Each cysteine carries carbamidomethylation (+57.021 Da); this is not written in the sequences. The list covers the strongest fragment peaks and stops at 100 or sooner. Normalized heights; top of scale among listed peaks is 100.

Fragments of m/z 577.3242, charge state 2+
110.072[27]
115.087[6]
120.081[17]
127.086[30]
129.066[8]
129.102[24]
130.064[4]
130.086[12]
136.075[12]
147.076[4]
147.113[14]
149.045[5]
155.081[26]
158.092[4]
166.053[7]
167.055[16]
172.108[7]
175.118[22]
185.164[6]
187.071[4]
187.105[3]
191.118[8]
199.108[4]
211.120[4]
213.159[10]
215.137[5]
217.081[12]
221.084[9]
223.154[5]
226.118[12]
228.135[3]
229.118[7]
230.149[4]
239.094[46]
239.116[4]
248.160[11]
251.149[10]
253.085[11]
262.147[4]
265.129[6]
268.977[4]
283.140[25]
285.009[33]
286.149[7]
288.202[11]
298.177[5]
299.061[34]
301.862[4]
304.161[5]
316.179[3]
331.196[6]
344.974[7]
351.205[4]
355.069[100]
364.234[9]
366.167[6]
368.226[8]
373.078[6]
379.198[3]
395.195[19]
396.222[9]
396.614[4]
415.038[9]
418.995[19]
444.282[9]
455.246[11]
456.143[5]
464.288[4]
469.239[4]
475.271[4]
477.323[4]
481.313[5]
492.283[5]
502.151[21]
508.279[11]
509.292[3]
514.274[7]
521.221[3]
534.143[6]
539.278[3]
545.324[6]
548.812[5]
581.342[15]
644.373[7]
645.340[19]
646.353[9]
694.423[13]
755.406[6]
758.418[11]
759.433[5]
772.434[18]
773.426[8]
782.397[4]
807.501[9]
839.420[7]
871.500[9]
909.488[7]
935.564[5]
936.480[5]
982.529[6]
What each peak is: 147.113 = y(1), 248.160 = y(2), 395.195 = y(3), 508.279 = y(4), 645.340 = y(5), 758.418 = y(6), 871.500 = y(7), 548.812 = y(9)²⁺, 155.081 = b(2), 283.140 = b(3), 396.222 = b(4), 129.102 = y(1)-H2O, 130.086 = y(1)-NH3, 230.149 = y(2)-H2O, 331.196 = y(3)-CH4SO, 444.282 = y(4)-CH4SO, 581.342 = y(5)-CH4SO, 694.423 = y(6)-CH4SO, 935.564 = y(8)-CH4SO, 982.529 = y(8)-NH3, 265.129 = b(3)-H2O, 379.198 = b(4)-NH3, 492.283 = b(5)-NH3, 127.086 = a(2), 368.226 = a(4), 545.324 = parent-CH4SO²⁺, 364.234 = int. LLH, 110.072 = Imm-H
What it could be:
- GPQLLHIM(ox)TK, probability 99%
Modifications: oxidation on M8
Formula: C51H88N14O14S
Theoretical neutral mass: 1152.6325 Da
Mass error: +1.2 ppm
Bonds covered: 9 of 9
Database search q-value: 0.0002
Observed mass: 1152.634 Da

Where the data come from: Cleaved with trypsin. Instrument: Q Exactive, HCD.